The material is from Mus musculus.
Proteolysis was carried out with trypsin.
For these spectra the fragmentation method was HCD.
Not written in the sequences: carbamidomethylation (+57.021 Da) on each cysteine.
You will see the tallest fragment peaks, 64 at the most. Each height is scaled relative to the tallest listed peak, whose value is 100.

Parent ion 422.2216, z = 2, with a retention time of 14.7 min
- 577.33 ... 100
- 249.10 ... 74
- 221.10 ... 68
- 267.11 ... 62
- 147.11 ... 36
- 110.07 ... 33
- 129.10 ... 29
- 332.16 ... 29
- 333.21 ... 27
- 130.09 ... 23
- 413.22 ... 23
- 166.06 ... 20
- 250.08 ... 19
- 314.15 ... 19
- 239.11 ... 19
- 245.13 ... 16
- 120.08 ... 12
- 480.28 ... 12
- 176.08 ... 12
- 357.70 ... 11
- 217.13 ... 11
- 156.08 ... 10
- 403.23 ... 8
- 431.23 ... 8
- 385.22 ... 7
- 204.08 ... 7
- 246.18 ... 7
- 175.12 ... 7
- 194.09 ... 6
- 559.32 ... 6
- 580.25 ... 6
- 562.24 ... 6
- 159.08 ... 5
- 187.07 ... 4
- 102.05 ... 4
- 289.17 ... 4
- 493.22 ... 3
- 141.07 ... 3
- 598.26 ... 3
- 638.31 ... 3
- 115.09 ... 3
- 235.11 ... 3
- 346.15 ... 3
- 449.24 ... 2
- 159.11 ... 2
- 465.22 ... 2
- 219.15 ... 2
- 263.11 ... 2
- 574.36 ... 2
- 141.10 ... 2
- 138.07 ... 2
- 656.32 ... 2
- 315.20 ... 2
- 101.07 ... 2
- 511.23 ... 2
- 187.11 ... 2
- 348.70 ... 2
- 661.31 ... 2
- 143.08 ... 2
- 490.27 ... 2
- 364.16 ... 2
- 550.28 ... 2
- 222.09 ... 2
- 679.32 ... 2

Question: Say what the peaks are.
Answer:
* 147.11 = y1 +K
* 246.18 = y2 +V
* 333.21 = y3 +S
* 480.28 = y4 +F
* 577.33 = y5 +P
* 289.17 = y5(2+)
* 357.70 = y6(2+) +H
* 267.11 = b2 +EH
* 364.16 = b3 +P
* 511.23 = b4 +F
* 598.26 = b5 +S
* 129.10 = y1-18
* 130.09 = y1-17
* 315.20 = y3-18
* 559.32 = y5-18
* 348.70 = y6-18(2+)
* 249.10 = b2-18
* 346.15 = b3-18
* 493.22 = b4-18
* 580.25 = b5-18
* 679.32 = b6-18
* 102.05 = a1
* 239.11 = a2
* 413.22 = p-18(2+)
* 159.11 = int(SV-28)
* 187.11 = int(SV)
* 217.13 = int(PF-28)
* 235.11 = int(FS)
* 245.13 = int(PF)
* 314.15 = int(PFS-18)
* 332.16 = int(PFS)
* 431.23 = int(PFSV)
* 110.07 = Imm-H
* 120.08 = Imm-F

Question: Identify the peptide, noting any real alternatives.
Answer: EHPFSVK
Assignment confidence: almost certain

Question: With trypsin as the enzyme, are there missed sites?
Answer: No site was missed.

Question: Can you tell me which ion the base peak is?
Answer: The identity of the m/z 577.33 peak is y5: the last 5 residues (PFSVK), charge 1+.

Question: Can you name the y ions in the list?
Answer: y1, y2, y3, y4, y5 and y6.